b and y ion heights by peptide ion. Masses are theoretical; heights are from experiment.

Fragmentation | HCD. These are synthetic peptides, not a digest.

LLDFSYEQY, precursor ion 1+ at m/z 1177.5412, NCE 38
	mass=182.081, height=25 (y1)
	mass=227.175, height=62 (b2)
	mass=310.140, height=10 (y2)
	mass=342.202, height=100 (b3)
	mass=576.303, height=3 (b5)

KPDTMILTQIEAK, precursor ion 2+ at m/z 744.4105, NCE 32
	mass=147.113, height=53 (y1)
	mass=218.150, height=100 (y2)
	mass=226.155, height=50 (b2)
	mass=341.182, height=25 (b3)
	mass=347.193, height=39 (y3)
	mass=400.223, height=2 (b7++)
	mass=442.230, height=16 (b4)
	mass=450.747, height=6 (b8++)
	mass=460.277, height=29 (y4)
	mass=514.776, height=6 (b9++)
	mass=571.318, height=11 (b10++)
	mass=573.270, height=19 (b5)
	mass=588.335, height=19 (y5)
	mass=635.839, height=2 (b11++)
	mass=671.358, height=25 (b12++)
	mass=680.363, height=17 (y12++)
	mass=686.354, height=36 (b6)
	mass=689.383, height=47 (y6)
	mass=799.438, height=32 (b7)
	mass=802.467, height=56 (y7)
	mass=900.486, height=21 (b8)
	mass=915.551, height=33 (y8)
	mass=1028.544, height=45 (b9)
	mass=1046.591, height=19 (y9)
	mass=1141.629, height=15 (b10)
	mass=1147.639, height=27 (y10)
	mass=1262.666, height=30 (y11)
	mass=1270.671, height=18 (b11)
	mass=1341.708, height=10 (b12)
	mass=1359.719, height=48 (y12)

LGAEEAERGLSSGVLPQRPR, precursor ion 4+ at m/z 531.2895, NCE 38
	mass=171.113, height=18 (b2)
	mass=175.119, height=10 (y1)
	mass=242.150, height=5 (b3)
	mass=272.172, height=4 (y2)
	mass=327.196, height=10 (y5++)
	mass=383.738, height=7 (y6++)
	mass=461.783, height=3 (y8++)
	mass=505.299, height=4 (y9++)
	mass=541.641, height=11 (y15+++)
	mass=548.815, height=5 (y10++)
	mass=584.655, height=17 (y16+++)
	mass=627.669, height=19 (y17+++)
	mass=633.867, height=10 (y12++)
	mass=651.348, height=32 (y18+++)
	mass=653.384, height=15 (y5)
	mass=670.356, height=100 (y19+++)
	mass=766.468, height=3 (y6)
	mass=876.479, height=4 (y16++)

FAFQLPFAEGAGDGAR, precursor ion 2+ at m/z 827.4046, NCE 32
	mass=175.119, height=2 (y1)
	mass=219.113, height=11 (b2)
	mass=303.178, height=15 (y3)
	mass=366.181, height=6 (b3)
	mass=418.204, height=1 (y4)
	mass=475.226, height=2 (y5)
	mass=494.240, height=7 (b4)
	mass=524.246, height=4 (y11++)
	mass=546.263, height=1 (y6)
	mass=580.788, height=1 (y12++)
	mass=603.284, height=9 (y7)
	mass=607.324, height=3 (b5)
	mass=732.327, height=5 (y8)
	mass=803.364, height=5 (y9)
	mass=950.433, height=5 (y10)
	mass=1047.485, height=100 (y11)
	mass=1160.569, height=15 (y12)
	mass=1288.628, height=3 (y13)
	mass=1435.696, height=1 (y14)

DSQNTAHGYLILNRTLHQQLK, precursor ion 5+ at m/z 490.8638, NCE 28
	mass=147.113, height=27 (y1)
	mass=203.066, height=35 (b2)
	mass=260.197, height=9 (y2)
	mass=327.190, height=9 (y5++)
	mass=417.582, height=10 (y10+++)
	mass=455.277, height=23 (y11+++)
	mass=566.333, height=20 (y14+++)
	mass=569.328, height=30 (y9++)
	mass=612.020, height=43 (y15+++)
	mass=625.870, height=100 (y10++)
	mass=635.699, height=26 (y16+++)
	mass=669.381, height=37 (y17+++)
	mass=682.412, height=61 (y11++)
	mass=707.396, height=28 (y18+++)
	mass=738.954, height=21 (y12++)
	mass=848.996, height=20 (y14++)

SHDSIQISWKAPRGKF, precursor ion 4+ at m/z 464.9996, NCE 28
	mass=166.086, height=10 (y1)
	mass=225.098, height=26 (b2)
	mass=270.624, height=2 (b5++)
	mass=294.181, height=1 (y2)
	mass=302.682, height=1 (y5++)
	mass=330.527, height=2 (y8+++)
	mass=334.654, height=13 (b6++)
	mass=338.200, height=5 (y6++)
	mass=340.125, height=9 (b3)
	mass=351.203, height=1 (y3)
	mass=359.538, height=14 (y9+++)
	mass=391.196, height=2 (b7++)
	mass=397.233, height=5 (y10+++)
	mass=402.248, height=20 (y7++)
	mass=427.157, height=33 (b4)
	mass=434.712, height=3 (b8++)
	mass=439.919, height=3 (y11+++)
	mass=477.614, height=2 (y12+++)
	mass=495.288, height=32 (y8++)
	mass=506.624, height=1 (y13+++)
	mass=538.804, height=100 (y9++)
	mass=540.241, height=34 (b5)
	mass=544.967, height=10 (y14+++)
	mass=564.637, height=3 (b15+++)
	mass=590.653, height=1 (y15+++)
	mass=595.346, height=57 (y10++)
	mass=604.357, height=19 (y5)
	mass=659.375, height=17 (y11++)
	mass=668.300, height=38 (b6)
	mass=675.394, height=32 (y6)
	mass=715.917, height=5 (y12++)
	mass=781.384, height=3 (b7)
	mass=803.489, height=15 (y7)
	mass=868.416, height=1 (b8)
	mass=989.568, height=2 (y8)
	mass=1076.600, height=2 (y9)

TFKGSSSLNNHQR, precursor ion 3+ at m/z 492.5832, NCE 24
	mass=175.119, height=4 (y1)
	mass=249.123, height=11 (b2)
	mass=277.643, height=6 (y4++)
	mass=303.178, height=5 (y2)
	mass=334.665, height=7 (y5++)
	mass=391.207, height=4 (y6++)
	mass=440.236, height=6 (y3)
	mass=478.239, height=17 (y8++)
	mass=550.266, height=71 (y10++)
	mass=614.313, height=100 (y11++)
	mass=668.322, height=16 (y5)
	mass=695.336, height=6 (b7)
	mass=808.420, height=5 (b8)

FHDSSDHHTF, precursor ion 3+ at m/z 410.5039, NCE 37
	mass=166.086, height=80 (y1)
	mass=267.134, height=20 (y2)
	mass=271.130, height=3 (y4++)
	mass=285.135, height=100 (b2)
	mass=345.130, height=4 (b6++)
	mass=400.162, height=30 (b3)
	mass=404.193, height=18 (y3)
	mass=413.659, height=2 (b7++)
	mass=473.188, height=3 (y8++)
	mass=482.189, height=1 (b8++)
	mass=487.194, height=7 (b4)
	mass=532.713, height=2 (b9++)
	mass=541.252, height=6 (y4)
	mass=574.226, height=2 (b5)
	mass=656.279, height=2 (y5)
	mass=689.253, height=20 (b6)
	mass=743.311, height=3 (y6)
	mass=826.311, height=10 (b7)

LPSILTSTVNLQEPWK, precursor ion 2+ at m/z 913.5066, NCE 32
	mass=147.113, height=9 (y1)
	mass=211.144, height=27 (b2)
	mass=298.176, height=100 (b3)
	mass=333.192, height=19 (y2)
	mass=411.260, height=53 (b4)
	mass=430.245, height=98 (y3)
	mass=524.344, height=13 (b5)
	mass=559.287, height=23 (y4)
	mass=601.314, height=2 (y10++)
	mass=625.392, height=3 (b6)
	mass=687.346, height=18 (y5)
	mass=800.430, height=11 (y6)
	mass=813.472, height=2 (b8)
	mass=856.965, height=49 (y15++)
	mass=912.540, height=6 (b9)
	mass=914.473, height=29 (y7)
	mass=1013.541, height=17 (y8)
	mass=1026.583, height=10 (b10)
	mass=1114.589, height=21 (y9)
	mass=1139.667, height=3 (b11)
	mass=1201.621, height=48 (y10)
	mass=1302.669, height=80 (y11)
	mass=1396.768, height=7 (b13)
	mass=1415.753, height=89 (y12)
	mass=1528.837, height=8 (y13)
	mass=1615.869, height=19 (y14)
	mass=1712.922, height=2 (y15)